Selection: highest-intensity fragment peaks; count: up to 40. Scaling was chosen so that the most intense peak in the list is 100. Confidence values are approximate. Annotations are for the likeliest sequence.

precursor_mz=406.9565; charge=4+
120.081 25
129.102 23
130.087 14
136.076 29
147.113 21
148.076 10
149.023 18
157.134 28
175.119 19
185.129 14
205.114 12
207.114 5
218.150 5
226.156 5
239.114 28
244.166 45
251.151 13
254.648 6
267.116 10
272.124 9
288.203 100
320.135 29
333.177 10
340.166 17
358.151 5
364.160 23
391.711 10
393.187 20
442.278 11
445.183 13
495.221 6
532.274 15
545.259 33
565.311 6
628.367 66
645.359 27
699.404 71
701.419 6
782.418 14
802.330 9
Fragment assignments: 175.119 [y1], 288.203 [y2], 532.274 [y4], 645.359 [y5], 782.418 [y6], 391.711 [y6(2+)], 239.114 [b2], 340.166 [b3], 358.151 [int(GYH)], 445.183 [int(SGYH)], 495.221 [int(HIED)], 136.076 [imm. Y]
Proposed sequence: THTPVSGYHIEDLR
Probability: 0.99
PTMs: none
Chemical formula: C71H109N21O23
Theoretical neutral mass: 1623.8005 Da
Precursor error: -2.2 ppm
Share of listed intensity explained: 34%
Protein match: Transcription termination factor Rho (rho, P56466)
Protein positions: 16-29
Neutral mass: 1623.797 Da

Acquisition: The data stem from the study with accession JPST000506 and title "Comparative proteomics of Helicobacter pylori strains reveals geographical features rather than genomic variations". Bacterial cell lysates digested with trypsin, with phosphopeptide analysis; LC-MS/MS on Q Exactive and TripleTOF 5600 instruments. Experimental condition: organism: Helicobacter pylori. Cleaved with trypsin.